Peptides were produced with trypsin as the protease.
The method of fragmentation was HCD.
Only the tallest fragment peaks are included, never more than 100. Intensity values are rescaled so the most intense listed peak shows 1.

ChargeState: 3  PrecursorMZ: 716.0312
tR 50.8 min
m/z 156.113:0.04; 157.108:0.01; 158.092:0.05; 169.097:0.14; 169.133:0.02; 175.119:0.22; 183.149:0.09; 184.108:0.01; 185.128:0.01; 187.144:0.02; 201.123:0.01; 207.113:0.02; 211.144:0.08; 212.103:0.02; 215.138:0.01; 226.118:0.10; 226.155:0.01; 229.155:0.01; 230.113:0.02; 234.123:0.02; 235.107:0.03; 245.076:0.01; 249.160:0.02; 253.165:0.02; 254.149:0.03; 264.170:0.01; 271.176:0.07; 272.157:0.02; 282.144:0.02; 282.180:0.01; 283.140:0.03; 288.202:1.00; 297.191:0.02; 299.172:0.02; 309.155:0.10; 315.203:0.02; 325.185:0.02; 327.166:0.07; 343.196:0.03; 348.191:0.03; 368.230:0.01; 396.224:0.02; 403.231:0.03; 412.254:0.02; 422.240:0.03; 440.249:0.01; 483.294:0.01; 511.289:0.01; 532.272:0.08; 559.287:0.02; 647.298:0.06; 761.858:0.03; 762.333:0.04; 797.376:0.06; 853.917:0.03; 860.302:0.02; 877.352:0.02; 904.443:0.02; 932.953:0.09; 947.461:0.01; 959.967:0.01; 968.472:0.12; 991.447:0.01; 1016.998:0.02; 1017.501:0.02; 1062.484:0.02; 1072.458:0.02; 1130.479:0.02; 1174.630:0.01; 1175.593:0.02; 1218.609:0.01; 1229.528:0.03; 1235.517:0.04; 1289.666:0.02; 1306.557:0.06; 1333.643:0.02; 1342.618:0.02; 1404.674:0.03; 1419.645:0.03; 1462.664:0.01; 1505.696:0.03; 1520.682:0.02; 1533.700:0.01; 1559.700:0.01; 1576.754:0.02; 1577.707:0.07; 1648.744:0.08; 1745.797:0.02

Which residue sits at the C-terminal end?
Arginine, symbol R.

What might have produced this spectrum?
#1 LPAGTIGYLVNRDDEEDLR: almost certain

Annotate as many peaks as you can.
175.119,y1
288.202,y2
403.231,y3
532.272,y4
797.376,y13^2
853.917,y14^2
904.443,y15^2
932.953,y16^2
968.472,y17^2
1016.998,y18^2
211.144,b2
282.180,b3
440.249,b5
157.108,y1-H2O
158.092,y1-NH3
271.176,y2-NH3
959.967,y17-NH3^2
264.170,b3-H2O
422.240,b5-H2O
183.149,a2
412.254,a5
169.097,int. PA
187.144,int. TI-CO
212.103,int. AGT-H2O
215.138,int. TI
226.118,int. PAG
230.113,int. AGT
245.076,int. DE
327.166,int. PAGT
343.196,int. AGTI
1017.501,y18^2 isotope

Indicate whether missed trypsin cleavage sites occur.
1; cleavage was missed after R12.

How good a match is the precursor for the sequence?
The m/z calculates to 716.0307, so the error is +0.7 ppm.

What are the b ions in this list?
b2, b3 and b5.